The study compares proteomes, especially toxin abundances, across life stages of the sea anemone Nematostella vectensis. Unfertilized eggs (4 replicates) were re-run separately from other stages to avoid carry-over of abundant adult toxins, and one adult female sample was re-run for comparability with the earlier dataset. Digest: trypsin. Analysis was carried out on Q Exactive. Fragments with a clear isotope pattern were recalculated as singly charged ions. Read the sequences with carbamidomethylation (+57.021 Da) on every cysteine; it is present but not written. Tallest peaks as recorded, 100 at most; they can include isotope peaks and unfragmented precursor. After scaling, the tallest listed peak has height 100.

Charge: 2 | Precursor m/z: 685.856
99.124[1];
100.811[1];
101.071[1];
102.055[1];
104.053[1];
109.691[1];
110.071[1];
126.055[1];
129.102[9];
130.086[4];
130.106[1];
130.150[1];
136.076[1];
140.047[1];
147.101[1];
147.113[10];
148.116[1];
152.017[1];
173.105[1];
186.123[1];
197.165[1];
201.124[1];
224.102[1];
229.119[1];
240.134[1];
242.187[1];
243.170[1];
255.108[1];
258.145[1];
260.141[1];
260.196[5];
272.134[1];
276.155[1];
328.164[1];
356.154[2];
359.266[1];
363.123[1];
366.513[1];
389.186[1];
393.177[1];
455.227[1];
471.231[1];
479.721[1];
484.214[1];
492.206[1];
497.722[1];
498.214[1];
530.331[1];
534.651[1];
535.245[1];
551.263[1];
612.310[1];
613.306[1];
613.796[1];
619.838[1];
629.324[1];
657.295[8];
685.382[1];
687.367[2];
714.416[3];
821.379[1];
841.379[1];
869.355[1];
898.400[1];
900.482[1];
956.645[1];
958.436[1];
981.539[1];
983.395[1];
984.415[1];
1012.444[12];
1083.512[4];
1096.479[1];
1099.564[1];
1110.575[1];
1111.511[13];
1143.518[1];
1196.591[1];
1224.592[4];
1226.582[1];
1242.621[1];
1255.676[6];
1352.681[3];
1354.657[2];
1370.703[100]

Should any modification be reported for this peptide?
No modifications to list.

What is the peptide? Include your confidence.
- DRAQGEPSGNVLK, confident

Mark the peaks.
147.113  y1+
260.196  y2+
359.266  y3+
530.331  y5+
714.416  y7+
900.482  y9+
1099.564  y11+
1255.676  y12+
272.134  b2+
471.231  b4+
657.295  b6+
841.379  b8+
898.400  b9+
1012.444  b10+
1111.511  b11+
1224.592  b12+
129.102  y1-H2O+
130.086  y1-NH3+
242.187  y2-H2O+
243.170  y2-NH3+
255.108  b2-NH3+
497.722  b10-H2O++
498.214  b10-NH3++
1083.512  a11+
1370.703  parent+
356.154  int. PSGN
455.227  int. PSGNV
101.071  immonium Q
102.055  immonium E
130.106  y1-H2O+ isotope
148.116  y1+ isotope

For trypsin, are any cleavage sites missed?
Number missed: 1, directly after R2.

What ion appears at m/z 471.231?
The signal at m/z 471.231 corresponds to b4+, namely the first 4 residues (DRAQ), charge 1+.